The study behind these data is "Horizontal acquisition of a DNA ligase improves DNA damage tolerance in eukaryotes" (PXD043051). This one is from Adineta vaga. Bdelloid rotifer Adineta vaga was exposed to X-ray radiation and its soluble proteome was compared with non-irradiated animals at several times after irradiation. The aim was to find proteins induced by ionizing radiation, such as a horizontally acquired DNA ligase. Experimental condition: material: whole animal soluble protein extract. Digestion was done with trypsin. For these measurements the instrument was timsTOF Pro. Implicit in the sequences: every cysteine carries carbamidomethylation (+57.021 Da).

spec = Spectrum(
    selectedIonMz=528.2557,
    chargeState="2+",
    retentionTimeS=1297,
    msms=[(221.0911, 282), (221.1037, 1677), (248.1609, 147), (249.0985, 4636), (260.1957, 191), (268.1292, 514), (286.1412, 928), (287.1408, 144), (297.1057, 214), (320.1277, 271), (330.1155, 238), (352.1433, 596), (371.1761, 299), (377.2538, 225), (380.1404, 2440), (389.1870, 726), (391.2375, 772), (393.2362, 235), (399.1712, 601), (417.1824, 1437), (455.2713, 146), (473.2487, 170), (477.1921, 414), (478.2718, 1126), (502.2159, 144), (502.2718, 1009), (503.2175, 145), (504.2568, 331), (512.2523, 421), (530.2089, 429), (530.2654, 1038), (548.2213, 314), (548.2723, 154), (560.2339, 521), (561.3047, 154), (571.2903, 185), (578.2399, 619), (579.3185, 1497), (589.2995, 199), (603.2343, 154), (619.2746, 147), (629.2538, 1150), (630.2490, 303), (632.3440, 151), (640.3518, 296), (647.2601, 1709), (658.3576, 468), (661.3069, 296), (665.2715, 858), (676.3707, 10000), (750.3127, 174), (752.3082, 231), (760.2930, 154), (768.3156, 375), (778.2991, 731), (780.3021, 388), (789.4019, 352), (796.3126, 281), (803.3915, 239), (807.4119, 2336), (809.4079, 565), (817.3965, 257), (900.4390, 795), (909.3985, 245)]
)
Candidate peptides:
#1 (-18.01)-EHMPTAM(+15.99)LK (moderate)
Peak identities: 221.1037 -> a2 | 249.0985 -> b2 | 260.1957 -> y2 | 320.1277 -> int(TAM(+15.99)) | 352.1433 -> a3 | 380.1404 -> b3 | 417.1824 -> int(PTAM(+15.99)) | 477.1921 -> b4 | 478.2718 -> y4 | 530.2654 -> int(PTAM(+15.99)L) | 560.2339 -> b5-H2O | 561.3047 -> y5-H2O | 578.2399 -> b5 | 579.3185 -> y5 | 658.3576 -> y6-H2O | 676.3707 -> y6 | 768.3156 -> a7 | 778.2991 -> b7-H2O | 789.4019 -> y7-H2O | 796.3126 -> b7 | 807.4119 -> y7 | 909.3985 -> b8